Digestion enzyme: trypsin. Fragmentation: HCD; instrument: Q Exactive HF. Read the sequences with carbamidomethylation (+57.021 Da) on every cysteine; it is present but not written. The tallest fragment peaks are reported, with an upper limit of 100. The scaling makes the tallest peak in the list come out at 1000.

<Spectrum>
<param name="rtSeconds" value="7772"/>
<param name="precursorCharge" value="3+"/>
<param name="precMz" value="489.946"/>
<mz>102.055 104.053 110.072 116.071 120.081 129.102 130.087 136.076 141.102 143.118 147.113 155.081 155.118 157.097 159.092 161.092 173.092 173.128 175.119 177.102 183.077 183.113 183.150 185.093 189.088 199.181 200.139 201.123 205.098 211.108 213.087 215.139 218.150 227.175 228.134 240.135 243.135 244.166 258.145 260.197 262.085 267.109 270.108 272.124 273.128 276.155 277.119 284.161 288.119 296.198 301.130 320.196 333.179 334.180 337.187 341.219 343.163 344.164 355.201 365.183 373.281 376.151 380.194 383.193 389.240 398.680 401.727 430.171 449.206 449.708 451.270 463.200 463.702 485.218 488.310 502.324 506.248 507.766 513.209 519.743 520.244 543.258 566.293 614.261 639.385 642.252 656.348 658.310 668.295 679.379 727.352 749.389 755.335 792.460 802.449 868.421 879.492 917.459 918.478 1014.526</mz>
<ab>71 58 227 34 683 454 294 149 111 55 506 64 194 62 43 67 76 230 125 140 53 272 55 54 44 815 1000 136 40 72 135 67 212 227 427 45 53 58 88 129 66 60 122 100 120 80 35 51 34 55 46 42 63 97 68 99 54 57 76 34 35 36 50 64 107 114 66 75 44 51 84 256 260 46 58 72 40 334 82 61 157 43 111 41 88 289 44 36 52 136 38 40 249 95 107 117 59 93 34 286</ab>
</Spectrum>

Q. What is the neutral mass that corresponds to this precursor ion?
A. 1466.816 Da, from (m/z − 1.00728) × 3.

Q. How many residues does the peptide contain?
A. It contains 12 residues.

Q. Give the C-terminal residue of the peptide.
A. K, that is, lysine.

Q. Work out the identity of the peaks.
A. 147.113 (y1+) | 260.197 (y2+) | 373.281 (y3+) | 502.324 (y4+) | 639.385 (y5+) | 320.196 (y5++) | 802.449 (y6+) | 401.727 (y6++) | 1014.526 (y8+) | 507.766 (y8++) | 227.175 (b2+) | 341.219 (b3+) | 129.102 (y1-H2O+) | 130.087 (y1-NH3+) | 199.181 (a2+) | 376.151 (internal PDY) | 380.194 (internal HEI) | 430.171 (internal YHE) | 513.209 (internal PDYH) | 543.258 (internal YHEI) | 642.252 (internal PDYHE) | 755.335 (internal PDYHEI) | 102.055 (immonium E) | 110.072 (immonium H) | 136.076 (immonium Y)

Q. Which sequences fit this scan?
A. LLNIPDYHEIIK
Probability correct: 99%

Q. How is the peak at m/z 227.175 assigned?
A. The signal at m/z 227.175 corresponds to b2+, namely the first 2 residues (LL), charge 1+.

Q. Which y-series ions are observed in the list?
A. y1, y2, y3, y4, y5, y6 and y8.